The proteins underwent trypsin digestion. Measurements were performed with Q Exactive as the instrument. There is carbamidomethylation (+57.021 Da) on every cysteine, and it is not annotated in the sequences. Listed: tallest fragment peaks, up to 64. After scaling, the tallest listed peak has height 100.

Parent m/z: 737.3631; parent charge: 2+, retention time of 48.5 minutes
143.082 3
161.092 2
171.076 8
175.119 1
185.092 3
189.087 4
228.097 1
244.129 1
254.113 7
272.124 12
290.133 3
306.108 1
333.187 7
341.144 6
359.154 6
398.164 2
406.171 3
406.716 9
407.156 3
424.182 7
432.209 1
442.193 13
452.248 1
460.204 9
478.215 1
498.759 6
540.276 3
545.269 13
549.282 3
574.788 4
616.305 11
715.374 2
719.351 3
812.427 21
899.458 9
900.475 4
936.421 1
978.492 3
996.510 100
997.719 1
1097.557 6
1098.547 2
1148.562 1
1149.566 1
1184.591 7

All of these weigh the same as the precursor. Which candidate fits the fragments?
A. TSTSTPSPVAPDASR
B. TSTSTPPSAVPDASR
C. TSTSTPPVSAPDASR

It's A: TSTSTPSPVAPDASR.

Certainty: firm, 99%
Assignments:
161.092 → a2
171.076 → b2-H2O
175.119 → y1
185.092 → int PS
189.087 → b2
272.124 → b3-H2O
290.133 → b3
333.187 → y3
359.154 → b4-H2O
406.716 → y8++
452.248 → int PSPVA
460.204 → b5-H2O
478.215 → b5
498.759 → y10++
540.276 → y11-H2O++
545.269 → y5
549.282 → y11++
616.305 → y6
715.374 → y7
812.427 → y8
899.458 → y9
978.492 → y10-H2O
996.510 → y10
1097.557 → y11
1184.591 → y12